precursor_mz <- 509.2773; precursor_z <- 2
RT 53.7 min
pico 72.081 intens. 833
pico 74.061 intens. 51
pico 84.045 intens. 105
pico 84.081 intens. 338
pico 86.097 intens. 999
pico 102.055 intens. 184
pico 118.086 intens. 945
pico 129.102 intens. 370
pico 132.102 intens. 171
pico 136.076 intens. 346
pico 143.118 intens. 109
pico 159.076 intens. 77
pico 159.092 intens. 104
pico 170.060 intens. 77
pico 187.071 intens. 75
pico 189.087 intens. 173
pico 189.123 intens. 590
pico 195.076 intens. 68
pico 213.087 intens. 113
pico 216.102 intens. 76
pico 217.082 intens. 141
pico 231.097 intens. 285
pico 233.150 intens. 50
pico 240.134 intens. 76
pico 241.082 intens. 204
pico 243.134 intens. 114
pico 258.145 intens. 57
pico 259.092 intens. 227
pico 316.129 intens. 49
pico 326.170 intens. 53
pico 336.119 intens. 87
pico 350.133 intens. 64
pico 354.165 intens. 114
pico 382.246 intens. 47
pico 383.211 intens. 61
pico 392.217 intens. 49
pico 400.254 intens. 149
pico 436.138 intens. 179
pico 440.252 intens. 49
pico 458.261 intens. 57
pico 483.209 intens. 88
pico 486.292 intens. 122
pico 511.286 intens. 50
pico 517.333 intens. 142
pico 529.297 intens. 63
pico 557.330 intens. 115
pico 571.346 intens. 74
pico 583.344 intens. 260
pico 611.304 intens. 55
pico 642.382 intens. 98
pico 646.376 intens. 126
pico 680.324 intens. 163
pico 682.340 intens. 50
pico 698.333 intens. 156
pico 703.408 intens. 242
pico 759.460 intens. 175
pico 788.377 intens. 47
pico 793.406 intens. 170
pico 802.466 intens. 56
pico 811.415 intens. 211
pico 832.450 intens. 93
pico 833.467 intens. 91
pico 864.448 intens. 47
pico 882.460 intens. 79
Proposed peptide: EELEKSIAV
Est. probability: 99%
Could also be: none
Mods: none; Molecular formula: C44H76N10O17; Precursor error: +1.0 ppm; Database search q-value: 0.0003; Taxon: Homo sapiens
Fragment annotation:
72.08,imm(V)
84.05,imm(E-H2O)
84.08,imm(K-NH3)
86.10,imm(L/I)
102.06,a1
118.09,y1
189.12,y2
231.10,a2
240.13,internal-EK-H2O
241.08,b2-H2O
243.13,internal-EL
258.15,internal-EK
259.09,b2
354.17,b3-H2O
400.25,internal-KSIA
458.26,internal-LEKS
483.21,b4-H2O
517.33,y5
611.30,b5-H2O
646.38,y6
698.33,b6-H2O
759.46,y7
811.42,b7-H2O
882.46,b8-H2O

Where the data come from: The sample was prepared from Homo sapiens. Conditions of this sample: strain: HMy2.C1R transfected with HLA-B*40:02; material: B lymphoblastoid cells; extract: HLA class I-bound peptides (W6/32 immunoaffinity, acid elution). Which protease was used? None; the peptides were measured undigested. MS/MS on Q Exactive, fragmentation by HCD.